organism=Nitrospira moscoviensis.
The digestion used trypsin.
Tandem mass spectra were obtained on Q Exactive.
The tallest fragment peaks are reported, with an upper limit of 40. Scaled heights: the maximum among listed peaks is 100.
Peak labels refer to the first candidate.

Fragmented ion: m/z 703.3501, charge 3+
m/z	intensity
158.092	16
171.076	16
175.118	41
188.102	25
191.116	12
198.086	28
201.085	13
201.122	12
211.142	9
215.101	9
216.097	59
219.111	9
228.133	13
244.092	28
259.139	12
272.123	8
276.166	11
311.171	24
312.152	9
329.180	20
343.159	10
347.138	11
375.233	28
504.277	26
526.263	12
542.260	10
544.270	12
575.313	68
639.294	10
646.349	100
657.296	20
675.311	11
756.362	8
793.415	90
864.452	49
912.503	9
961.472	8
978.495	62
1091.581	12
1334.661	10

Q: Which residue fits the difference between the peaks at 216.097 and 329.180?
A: That is a gap of 113.083, so it matches leucine or isoleucine (L/I) (residue mass 113.084).

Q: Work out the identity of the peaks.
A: 175.118 -> y1+ | 276.166 -> y2+ | 375.233 -> y3+ | 504.277 -> y4+ | 575.313 -> y5+ | 646.349 -> y6+ | 793.415 -> y7+ | 864.452 -> y8+ | 978.495 -> y9+ | 1091.581 -> y10+ | 1334.661 -> y12+ | 216.097 -> b2+ | 329.180 -> b3+ | 544.270 -> b5+ | 675.311 -> b6+ | 158.092 -> y1-NH3+ | 259.139 -> y2-NH3+ | 961.472 -> y9-NH3+ | 198.086 -> b2-H2O+ | 311.171 -> b3-H2O+ | 312.152 -> b3-NH3+ | 526.263 -> b5-H2O+ | 657.296 -> b6-H2O+ | 756.362 -> b7-H2O+ | 188.102 -> a2+ | 191.116 -> AF-CO internal | 201.085 -> AE internal | 201.122 -> VT internal | 215.101 -> VD internal | 219.111 -> AF internal | 228.133 -> IN internal | 244.092 -> DQ internal | 272.123 -> AAE internal | 343.159 -> VDQ internal | 347.138 -> NTM internal

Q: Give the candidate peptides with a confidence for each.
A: NTINTMVDQLNAFAAEVTR
How sure: almost certain

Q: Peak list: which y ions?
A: y1, y2, y3, y4, y5, y6, y7, y8, y9, y10 and y12.

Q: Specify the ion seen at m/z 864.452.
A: That's y8+ at m/z 864.452, in other words the last 8 residues (AFAAEVTR), charge 1+.